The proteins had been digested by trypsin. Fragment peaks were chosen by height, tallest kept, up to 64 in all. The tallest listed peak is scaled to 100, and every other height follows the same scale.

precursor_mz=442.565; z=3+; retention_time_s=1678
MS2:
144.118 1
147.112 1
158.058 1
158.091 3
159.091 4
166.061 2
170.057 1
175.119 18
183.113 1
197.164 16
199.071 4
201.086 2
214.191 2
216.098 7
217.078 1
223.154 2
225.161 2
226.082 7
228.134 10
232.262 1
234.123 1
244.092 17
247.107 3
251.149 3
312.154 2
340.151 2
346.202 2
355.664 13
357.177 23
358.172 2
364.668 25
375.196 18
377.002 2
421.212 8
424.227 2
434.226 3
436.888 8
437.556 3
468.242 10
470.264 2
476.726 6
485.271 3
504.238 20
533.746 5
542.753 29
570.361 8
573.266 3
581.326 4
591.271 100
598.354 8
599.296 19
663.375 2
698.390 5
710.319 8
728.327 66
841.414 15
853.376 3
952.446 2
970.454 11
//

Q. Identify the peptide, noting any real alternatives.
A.
1. KINEIHSEAER, probability 0.99

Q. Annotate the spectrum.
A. 591.271 is y5 | 728.327 is y6 | 542.753 is y9²⁺ | 364.668 is y6²⁺ | 357.177 is INE internal | 504.238 is y4 | 599.296 is y10²⁺ | 375.196 is y3 | 175.119 is y1 | 244.092 is NE internal | 841.414 is y7 | 355.664 is y6-H2O²⁺ | 970.454 is y8 | 468.242 is b4-NH3 | 228.134 is IN internal | 598.354 is b5 | 436.888 is precursor-NH3³⁺ | 710.319 is y6-H2O | 421.212 is y7²⁺ | 570.361 is a5 | 226.082 is NE-H2O internal | 216.098 is NE-CO internal | 476.726 is y8-H2O²⁺ | 533.746 is y9-H2O²⁺ | 581.326 is b5-NH3 | 158.091 is y1-NH3 | 573.266 is y5-H2O | 485.271 is b4 | 251.149 is IH internal | 223.154 is IH-CO internal | 952.446 is y8-H2O | 214.191 is a2 | 225.161 is b2-NH3 | 358.172 is y3-NH3 | 201.086 is EA internal

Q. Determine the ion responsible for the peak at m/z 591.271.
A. The ion y5 gives the peak at m/z 591.271; it corresponds to the last 5 residues (SEAER), charge 1+.

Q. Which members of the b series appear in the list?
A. b4 and b5.

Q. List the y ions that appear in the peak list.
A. y1, y3, y4, y5, y6, y7, y8, y9 and y10.